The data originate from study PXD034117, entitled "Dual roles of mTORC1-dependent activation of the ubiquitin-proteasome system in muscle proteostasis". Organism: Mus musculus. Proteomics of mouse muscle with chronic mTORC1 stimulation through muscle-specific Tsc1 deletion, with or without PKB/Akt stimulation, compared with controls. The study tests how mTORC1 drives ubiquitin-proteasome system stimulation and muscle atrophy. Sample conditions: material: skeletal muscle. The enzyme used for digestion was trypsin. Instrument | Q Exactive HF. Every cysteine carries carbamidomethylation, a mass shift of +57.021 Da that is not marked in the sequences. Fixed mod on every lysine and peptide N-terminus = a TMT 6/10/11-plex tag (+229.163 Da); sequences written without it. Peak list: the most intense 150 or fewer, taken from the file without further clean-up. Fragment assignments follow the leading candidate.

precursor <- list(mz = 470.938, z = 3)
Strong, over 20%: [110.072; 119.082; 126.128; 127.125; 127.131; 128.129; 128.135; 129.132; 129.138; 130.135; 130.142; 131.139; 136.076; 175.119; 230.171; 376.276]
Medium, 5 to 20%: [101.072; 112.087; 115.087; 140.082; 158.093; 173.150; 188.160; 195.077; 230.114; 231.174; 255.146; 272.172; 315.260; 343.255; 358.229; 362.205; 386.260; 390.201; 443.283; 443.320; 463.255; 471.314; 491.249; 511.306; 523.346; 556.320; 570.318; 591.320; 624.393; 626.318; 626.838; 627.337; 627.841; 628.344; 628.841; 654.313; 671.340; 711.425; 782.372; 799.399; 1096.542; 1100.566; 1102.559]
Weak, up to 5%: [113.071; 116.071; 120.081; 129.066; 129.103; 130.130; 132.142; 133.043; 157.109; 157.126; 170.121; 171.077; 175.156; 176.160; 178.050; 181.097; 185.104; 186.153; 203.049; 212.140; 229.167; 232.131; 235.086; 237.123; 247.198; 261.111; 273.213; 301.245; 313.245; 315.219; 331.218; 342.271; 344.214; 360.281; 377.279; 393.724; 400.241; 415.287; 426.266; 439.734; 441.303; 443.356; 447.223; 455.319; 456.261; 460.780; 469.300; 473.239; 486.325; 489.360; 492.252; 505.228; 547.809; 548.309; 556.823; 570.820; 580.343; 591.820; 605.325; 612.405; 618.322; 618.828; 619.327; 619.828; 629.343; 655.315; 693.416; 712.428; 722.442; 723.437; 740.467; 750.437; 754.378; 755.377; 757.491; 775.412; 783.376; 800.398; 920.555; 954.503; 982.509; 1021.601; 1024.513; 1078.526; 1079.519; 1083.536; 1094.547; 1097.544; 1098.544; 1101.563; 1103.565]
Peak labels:
  175.119 y1 +R
  272.172 y2 +P
  315.219 y3^2+ +K
  757.491 y4 +Q
  920.555 y5 +Y
  460.780 y5^2+
  1021.601 y6 +T
  511.306 y6^2+
  390.201 b1 +C
  491.249 b2 +T
  654.313 b3 +Y
  782.372 b4 +Q
  570.318 b5^2+ +K
  157.109 y1-H2O
  158.093 y1-NH3
  255.146 y2-NH3
  612.405 y3-NH3
  740.467 y4-NH3
  473.239 b2-H2O
  362.205 a1
  463.255 a2
  626.318 a3
  754.378 a4
  750.437 int. TYQK
  101.072 Q immonium
  112.087 R-NH3 immonium
  133.043 C(cam) immonium
  136.076 Y immonium
  230.171 cleaved tag
  126.128 reporter
  127.125 reporter
  127.131 reporter
  128.129 reporter
  128.135 reporter
  129.132 reporter
  129.138 reporter
  130.130 reporter
  130.135 reporter
  130.142 reporter
  131.139 reporter
  132.142 reporter isotope
  231.174 cleaved tag isotope
  492.252 b2 isotope
  570.820 b5^2+ isotope
  655.315 b3 isotope
  755.377 a4 isotope
  783.376 b4 isotope
Best match: CTYQKPR
Match probability: 0.99
Modified residues: only the fixed ones | Matched intensity: 68% | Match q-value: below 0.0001 | Residues the ladder does not order: none